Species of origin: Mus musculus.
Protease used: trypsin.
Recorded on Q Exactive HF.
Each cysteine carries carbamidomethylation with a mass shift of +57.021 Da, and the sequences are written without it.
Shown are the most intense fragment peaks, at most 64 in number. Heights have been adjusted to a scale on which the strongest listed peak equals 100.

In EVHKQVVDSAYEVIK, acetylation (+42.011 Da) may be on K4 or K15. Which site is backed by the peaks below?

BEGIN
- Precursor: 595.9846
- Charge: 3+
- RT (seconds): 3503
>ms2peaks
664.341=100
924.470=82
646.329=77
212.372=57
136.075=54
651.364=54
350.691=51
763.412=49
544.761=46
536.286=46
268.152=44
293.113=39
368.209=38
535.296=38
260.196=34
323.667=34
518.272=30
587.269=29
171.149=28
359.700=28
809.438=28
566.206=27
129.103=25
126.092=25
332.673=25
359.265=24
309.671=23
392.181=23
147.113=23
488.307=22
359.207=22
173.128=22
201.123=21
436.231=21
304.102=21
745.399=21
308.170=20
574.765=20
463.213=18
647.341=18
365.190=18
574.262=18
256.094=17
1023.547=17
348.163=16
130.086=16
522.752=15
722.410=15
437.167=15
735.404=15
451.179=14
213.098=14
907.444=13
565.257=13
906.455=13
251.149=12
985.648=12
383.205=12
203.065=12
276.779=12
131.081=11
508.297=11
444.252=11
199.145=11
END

Localized to K4: EVHK[+42.0106]QVVDSAYEVIK. y5 at 651.364, b5 at 664.341 and y8 at 924.470 will fit K4 but will not fit K15.

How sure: 0.99
Peaks accounted for:
126.092 → Imm-K(ac)-NH3
129.103 → y1-H2O
130.086 → y1-NH3
136.075 → Imm-Y
147.113 → y1
171.149 → int VV-CO
199.145 → int VV
201.123 → a2
203.065 → int DS
260.196 → y2
293.113 → int YE
308.170 → int HK[+42.0106]
323.667 → b5-H2O++
332.673 → b5++
348.163 → b3-H2O
359.265 → y3
392.181 → int YEV
436.231 → int HK[+42.0106]Q
437.167 → int DSAY
451.179 → int SAYE
488.307 → y4
518.272 → b4-H2O
535.296 → int VHK[+42.0106]Q
536.286 → b4
646.329 → b5-H2O
651.364 → y5
664.341 → b5
722.410 → y6
745.399 → b6-H2O
763.412 → b6
809.438 → y7
906.455 → y8-H2O
907.444 → y8-NH3
924.470 → y8
1023.547 → y9